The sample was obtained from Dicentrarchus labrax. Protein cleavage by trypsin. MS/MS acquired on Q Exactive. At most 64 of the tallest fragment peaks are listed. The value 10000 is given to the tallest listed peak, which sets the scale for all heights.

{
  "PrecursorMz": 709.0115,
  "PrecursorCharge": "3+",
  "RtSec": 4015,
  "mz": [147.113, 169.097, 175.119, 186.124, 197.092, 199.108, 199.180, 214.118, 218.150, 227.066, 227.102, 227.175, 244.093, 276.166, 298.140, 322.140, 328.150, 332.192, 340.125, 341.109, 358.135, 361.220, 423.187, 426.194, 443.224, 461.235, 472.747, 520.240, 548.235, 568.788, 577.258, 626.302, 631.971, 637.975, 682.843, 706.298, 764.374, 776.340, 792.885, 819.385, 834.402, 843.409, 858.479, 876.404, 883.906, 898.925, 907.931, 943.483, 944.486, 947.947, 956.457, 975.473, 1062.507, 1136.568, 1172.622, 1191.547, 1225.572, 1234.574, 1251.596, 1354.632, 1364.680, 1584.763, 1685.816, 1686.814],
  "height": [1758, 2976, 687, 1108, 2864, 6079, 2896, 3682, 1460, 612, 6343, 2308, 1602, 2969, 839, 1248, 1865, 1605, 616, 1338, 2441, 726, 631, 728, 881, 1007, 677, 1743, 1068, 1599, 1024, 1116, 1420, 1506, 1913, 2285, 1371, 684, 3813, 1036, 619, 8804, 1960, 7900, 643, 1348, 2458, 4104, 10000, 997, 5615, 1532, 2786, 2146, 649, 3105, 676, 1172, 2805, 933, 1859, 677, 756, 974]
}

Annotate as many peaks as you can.
y1 +K 147.113, y2 +A 218.150, y3 +N 332.192, y4 +E 461.235, y7 +RLQ 858.479, y9 +YD 1136.568, y9++ 568.788, y10 +D 1251.596, y10++ 626.302, y11 +I 1364.680, y11++ 682.843, y12++ +Y 764.374, y13 +G 1584.763, y13++ 792.885, y14 +T 1685.816, y14++ 843.409, y15++ +E 907.931, y16++ +P 956.457, y16+++ 637.975, b2 +VN 214.118, y4-H2O 443.224, y10-NH3 1234.574, y14-H2O++ 834.402, y15-H2O++ 898.925, y16-NH3++ 947.947, b2-NH3 197.092, b4-NH3 423.187, a2 186.124, internal-PE-CO 199.108, internal-PE 227.102, internal-EN 244.093, internal-TGY 322.140, internal-PET 328.150, internal-PETGY 548.235, y14 iso1 1686.814

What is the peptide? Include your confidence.
VNPETGYIDYDRLQENAK
How sure: 99%
Another precursor seems to contribute: ILESVGIEADDTR, 2+, precursor 709.36. Ions: y1 175.119, b2 227.175, y2 276.166, y5 577.258, y6 706.298, y7 819.385, y8 876.404, y9 975.473, y10 1062.507, y11 1191.547